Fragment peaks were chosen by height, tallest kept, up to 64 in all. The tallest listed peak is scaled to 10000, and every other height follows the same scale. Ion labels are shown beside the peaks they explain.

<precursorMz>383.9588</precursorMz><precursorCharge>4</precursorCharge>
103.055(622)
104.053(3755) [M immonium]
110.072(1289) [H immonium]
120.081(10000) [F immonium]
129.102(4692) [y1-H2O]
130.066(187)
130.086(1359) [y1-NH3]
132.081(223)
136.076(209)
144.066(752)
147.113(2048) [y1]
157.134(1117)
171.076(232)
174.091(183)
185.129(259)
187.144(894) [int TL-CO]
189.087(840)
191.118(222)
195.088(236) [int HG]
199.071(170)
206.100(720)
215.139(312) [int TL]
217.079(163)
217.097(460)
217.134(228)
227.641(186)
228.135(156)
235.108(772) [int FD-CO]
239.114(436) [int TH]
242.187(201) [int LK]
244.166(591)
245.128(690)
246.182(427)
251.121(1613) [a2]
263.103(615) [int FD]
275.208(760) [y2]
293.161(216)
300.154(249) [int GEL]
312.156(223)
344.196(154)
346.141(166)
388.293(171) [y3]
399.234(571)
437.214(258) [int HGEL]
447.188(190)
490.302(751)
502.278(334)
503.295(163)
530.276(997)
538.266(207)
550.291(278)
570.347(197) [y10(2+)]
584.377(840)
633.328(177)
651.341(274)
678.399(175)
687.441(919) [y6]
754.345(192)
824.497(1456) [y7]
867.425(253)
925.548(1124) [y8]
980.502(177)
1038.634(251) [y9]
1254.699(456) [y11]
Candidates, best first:
#1 MFDTLTHGELLKK [0.99]
Modified residues: none
Matched intensity: 69%
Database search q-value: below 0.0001
Measured neutral mass: 1531.806 Da

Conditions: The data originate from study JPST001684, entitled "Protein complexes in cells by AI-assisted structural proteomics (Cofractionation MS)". Organism: Bacillus subtilis subsp. subtilis str. 168. Sample conditions: strain: 168. The protease here was trypsin. Mass spectrometer used: Q Exactive.